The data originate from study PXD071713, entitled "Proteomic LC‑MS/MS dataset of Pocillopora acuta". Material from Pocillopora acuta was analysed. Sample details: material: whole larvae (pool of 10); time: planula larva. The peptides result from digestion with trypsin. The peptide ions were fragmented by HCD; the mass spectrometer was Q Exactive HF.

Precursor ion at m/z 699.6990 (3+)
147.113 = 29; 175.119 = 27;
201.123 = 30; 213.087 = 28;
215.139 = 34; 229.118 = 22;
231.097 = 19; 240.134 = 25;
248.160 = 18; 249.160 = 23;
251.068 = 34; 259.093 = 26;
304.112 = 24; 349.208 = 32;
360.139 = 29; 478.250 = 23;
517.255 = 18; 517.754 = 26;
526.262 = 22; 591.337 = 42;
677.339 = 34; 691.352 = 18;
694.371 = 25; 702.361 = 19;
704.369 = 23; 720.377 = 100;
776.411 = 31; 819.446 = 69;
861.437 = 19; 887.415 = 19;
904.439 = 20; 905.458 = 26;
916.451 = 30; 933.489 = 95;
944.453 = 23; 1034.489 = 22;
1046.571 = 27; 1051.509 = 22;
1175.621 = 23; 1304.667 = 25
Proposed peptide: QKHTQAVEELNVELETTK (prob. 0.99)
Modifications: none | Chemical formula: C89H149N25O33 | Calculated mass: 2096.0750 Da | Error: +0.1 ppm | Matched intensity: 69% | Cleavages seen: 12 of 17 | Neutral mass: 2096.075 Da
Annotated peaks: y1 = 147.113, internal-VE-CO = 201.123, internal-ET-H2O = 213.087, internal-VE = 229.118, internal-ET = 231.097, b2-NH3 = 240.134, y2 = 248.160, internal-EE = 259.093, y3 = 349.208, y4 = 478.250, b9-H2O++ = 517.255, b9-NH3++ = 517.754, b9++ = 526.262, y5 = 591.337, b6-NH3 = 677.339, y12++ = 702.361, y6 = 720.377, b7-NH3 = 776.411, y7 = 819.446, y8 = 933.489, b9-NH3 = 1034.489, y9 = 1046.571, b9 = 1051.509, y10 = 1175.621, y11 = 1304.667